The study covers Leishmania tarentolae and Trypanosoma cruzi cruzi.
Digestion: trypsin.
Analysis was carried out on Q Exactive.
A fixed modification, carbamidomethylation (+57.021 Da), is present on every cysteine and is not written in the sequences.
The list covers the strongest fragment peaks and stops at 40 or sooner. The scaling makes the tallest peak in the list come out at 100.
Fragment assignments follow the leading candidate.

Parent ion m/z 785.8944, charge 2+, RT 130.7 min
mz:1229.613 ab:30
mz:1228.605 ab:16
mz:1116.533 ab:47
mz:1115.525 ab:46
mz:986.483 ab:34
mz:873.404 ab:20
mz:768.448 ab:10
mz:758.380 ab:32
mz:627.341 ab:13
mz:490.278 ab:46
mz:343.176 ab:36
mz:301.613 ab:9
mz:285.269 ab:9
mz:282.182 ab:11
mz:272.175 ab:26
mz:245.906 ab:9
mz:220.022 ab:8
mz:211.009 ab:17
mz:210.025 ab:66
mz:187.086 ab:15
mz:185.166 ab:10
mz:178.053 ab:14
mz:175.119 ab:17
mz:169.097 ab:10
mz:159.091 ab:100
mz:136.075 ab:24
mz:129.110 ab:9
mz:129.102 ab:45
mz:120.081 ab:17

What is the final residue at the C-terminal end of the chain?
Arginine, i.e. R.

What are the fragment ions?
175.119 [y1 +R]; 490.278 [y4 +PAF]; 627.341 [y5 +H]; 758.380 [y6 +M]; 873.404 [y7 +D]; 986.483 [y8 +L]; 1115.525 [y9 +E]; 1228.605 [y10 +I]; 343.176 [b3 +GVW]; 129.102 [a2]; 169.097 [internal PA]; 120.081 [F immonium]; 159.091 [W immonium]; 1116.533 [y9 iso1]

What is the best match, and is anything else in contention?
GVWIELDMHPAFR, high, 99%